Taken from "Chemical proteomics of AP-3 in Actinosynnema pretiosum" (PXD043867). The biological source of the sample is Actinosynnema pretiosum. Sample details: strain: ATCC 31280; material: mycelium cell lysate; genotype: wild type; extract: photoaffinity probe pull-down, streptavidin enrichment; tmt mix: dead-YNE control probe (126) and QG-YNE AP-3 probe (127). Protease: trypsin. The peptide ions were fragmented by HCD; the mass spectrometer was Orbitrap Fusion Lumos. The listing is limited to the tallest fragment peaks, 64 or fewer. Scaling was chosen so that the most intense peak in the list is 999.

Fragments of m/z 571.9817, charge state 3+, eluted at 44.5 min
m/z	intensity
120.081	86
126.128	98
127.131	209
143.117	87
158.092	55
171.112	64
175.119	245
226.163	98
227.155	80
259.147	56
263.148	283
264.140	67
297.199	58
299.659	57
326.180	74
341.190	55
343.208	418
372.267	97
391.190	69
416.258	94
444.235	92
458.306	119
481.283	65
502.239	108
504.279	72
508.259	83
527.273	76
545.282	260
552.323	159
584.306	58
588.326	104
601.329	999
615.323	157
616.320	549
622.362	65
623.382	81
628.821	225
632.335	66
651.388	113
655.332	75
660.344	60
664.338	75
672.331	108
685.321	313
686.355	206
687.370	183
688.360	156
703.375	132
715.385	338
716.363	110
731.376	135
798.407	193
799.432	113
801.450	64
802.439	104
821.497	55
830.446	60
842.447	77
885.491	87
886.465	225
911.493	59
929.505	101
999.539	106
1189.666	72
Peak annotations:
  175.119 y1 +R
  458.306 y4 +AVI
  688.360 y6 +DD
  801.450 y7 +L
  929.505 y9 +GA
  1189.666 y11 +FL
  263.148 b4++
  628.821 b11++
  664.338 b12++ +A
  158.092 y1-NH3
  911.493 y9-H2O
  508.259 b4-NH3
  655.332 b5-NH3
  120.081 immonium F
Proposed peptide: RRPDFLGALDDAVIR (prob. 0.90)
Modifications: none | Molecular formula: C75H124N24O22 | Calculated monoisotopic mass: 1712.9322 Da | Intensity explained: 19% | From protein: Carbamoyltransferase (KCV87_03995, A0A1U9Y7R5) | Position in protein: 572-586 | Protein's organism: Actinosynnema pretiosum | Measured neutral mass: 1712.923 Da